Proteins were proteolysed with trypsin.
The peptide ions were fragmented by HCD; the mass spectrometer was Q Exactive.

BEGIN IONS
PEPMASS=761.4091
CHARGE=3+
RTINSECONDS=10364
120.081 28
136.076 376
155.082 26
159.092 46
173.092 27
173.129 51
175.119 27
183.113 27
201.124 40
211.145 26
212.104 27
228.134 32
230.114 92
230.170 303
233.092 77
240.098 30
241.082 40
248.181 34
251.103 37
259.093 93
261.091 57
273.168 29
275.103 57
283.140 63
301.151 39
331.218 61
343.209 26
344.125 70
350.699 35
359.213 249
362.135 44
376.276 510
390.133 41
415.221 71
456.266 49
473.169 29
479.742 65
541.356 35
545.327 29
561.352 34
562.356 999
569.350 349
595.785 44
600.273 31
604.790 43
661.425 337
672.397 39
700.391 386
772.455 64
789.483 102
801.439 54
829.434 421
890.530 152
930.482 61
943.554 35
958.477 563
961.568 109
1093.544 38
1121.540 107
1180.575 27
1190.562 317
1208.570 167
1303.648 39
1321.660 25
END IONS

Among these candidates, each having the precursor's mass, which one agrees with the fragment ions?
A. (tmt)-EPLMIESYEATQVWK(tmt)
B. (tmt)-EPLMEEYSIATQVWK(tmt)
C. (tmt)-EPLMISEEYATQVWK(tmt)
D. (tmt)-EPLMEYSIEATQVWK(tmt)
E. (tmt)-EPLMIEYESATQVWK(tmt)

B ((tmt)-EPLMEEYSIATQVWK(tmt)).

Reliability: very strong, 99%
Fragment annotation:
m/z 376.276: y1
m/z 562.356: y2
m/z 661.425: y3
m/z 331.218: y3(2+)
m/z 789.483: y4
m/z 890.530: y5
m/z 961.568: y6
m/z 359.213: b1
m/z 456.266: b2
m/z 569.350: b3
m/z 700.391: b4
m/z 829.434: b5
m/z 958.477: b6
m/z 1121.540: b7
m/z 1208.570: b8
m/z 1321.660: b9
m/z 545.327: y2-NH3
m/z 273.168: y2-NH3(2+)
m/z 772.455: y4-NH3
m/z 943.554: y6-H2O
m/z 1190.562: b8-H2O
m/z 1303.648: b9-H2O
m/z 541.356: a3
m/z 672.397: a4
m/z 801.439: a5
m/z 930.482: a6
m/z 1093.544: a7
m/z 1180.575: a8
m/z 155.082: int. AT-H2O
m/z 173.092: int. AT
m/z 173.129: int. SI-CO
m/z 183.113: int. SI-H2O
m/z 201.124: int. SI
m/z 211.145: int. PL
m/z 212.104: int. TQ-H2O
m/z 228.134: int. QV
m/z 230.114: int. TQ
m/z 233.092: int. YS-H2O
m/z 241.082: int. EE-H2O
m/z 251.103: int. YS
m/z 259.093: int. EE
m/z 261.091: int. ME
m/z 283.140: int. ATQ-H2O
m/z 301.151: int. ATQ
m/z 390.133: int. MEE
m/z 600.273: int. PLMEE
m/z 136.076: immonium Y
m/z 159.092: immonium W
m/z 230.170: cleaved tag